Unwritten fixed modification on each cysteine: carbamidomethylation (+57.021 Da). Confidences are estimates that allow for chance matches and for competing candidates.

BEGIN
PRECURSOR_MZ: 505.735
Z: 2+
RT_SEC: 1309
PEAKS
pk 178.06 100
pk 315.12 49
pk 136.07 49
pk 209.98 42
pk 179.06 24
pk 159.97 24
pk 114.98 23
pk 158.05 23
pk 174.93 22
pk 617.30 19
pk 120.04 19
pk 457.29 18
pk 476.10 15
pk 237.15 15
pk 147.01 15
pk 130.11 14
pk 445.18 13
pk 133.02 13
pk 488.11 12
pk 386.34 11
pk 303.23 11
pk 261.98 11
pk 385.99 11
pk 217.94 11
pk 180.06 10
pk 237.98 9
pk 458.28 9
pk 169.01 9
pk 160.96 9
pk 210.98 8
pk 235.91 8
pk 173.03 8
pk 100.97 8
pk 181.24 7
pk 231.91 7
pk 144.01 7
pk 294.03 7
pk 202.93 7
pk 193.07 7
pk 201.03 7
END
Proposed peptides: {"ETYCAAPAK": "99%"}
Modifications: only the fixed ones; Formula: C43H67N11O15S; Calculated mass: 1009.4539 Da; Matched intensity: 29%; Cleavages seen: 6 of 8; Termini: one end was not made by the enzyme; Order not fixed by the main ion series: E1-Y3
Peak labels:
y1 +K: 147.01
y2 +A: 217.94
y3 +P: 315.12
y4 +A: 386.34
y5 +A: 457.29
y6 +C: 617.30
y1-NH3: 130.11
y2-NH3: 201.03
a2: 202.93
immonium Y: 136.07

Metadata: Enzyme: trypsin. Fragmentation method: HCD. The fragment scans are low resolution (about ±0.5 m/z).